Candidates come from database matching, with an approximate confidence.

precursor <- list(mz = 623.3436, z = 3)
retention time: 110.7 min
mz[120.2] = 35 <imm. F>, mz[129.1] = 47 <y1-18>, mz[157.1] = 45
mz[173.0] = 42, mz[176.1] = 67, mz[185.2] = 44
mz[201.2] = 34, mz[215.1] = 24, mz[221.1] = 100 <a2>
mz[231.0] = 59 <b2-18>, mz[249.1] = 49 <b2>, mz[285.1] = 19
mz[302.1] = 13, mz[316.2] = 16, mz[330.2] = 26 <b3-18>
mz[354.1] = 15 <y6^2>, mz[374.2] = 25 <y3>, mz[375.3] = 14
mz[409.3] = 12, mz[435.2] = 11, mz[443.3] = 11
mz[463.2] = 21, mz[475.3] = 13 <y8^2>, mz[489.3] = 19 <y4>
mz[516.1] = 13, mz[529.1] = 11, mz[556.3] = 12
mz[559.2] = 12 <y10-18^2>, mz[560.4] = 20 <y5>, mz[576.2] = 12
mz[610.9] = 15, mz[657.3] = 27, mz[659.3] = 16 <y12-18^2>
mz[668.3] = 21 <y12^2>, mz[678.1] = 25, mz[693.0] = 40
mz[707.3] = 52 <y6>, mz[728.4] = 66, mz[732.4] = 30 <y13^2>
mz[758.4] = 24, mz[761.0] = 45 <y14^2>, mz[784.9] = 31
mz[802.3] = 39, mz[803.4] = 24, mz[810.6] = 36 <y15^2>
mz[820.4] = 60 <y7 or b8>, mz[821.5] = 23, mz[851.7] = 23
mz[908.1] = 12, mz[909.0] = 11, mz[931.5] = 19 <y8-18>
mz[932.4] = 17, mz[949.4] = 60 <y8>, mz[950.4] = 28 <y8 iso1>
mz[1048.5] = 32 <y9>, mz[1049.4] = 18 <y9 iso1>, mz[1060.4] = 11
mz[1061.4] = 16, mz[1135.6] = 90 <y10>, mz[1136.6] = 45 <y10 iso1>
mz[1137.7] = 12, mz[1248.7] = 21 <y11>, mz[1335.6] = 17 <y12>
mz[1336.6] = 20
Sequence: FTVGQSISVELFADVKK
Probability: 0.99
Not ruled out: none
Modified residues: none | Molecular formula: C86H138N20O26 | Monoisotopic mass: 1867.0091 Da | Mass error: -0.1 ppm | Cleavages seen: 12 of 16 | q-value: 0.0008 | Precursor neutral mass: 1867.009 Da | Termini: one end was not made by the enzyme | Order not fixed by the main ion series: F1-T2, E10-L11, V15-K17

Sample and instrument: Digestion protease: trypsin. Recorded with HCD fragmentation (instrument: Orbitrap Fusion). Fragment m/z values are accurate only to about 0.5.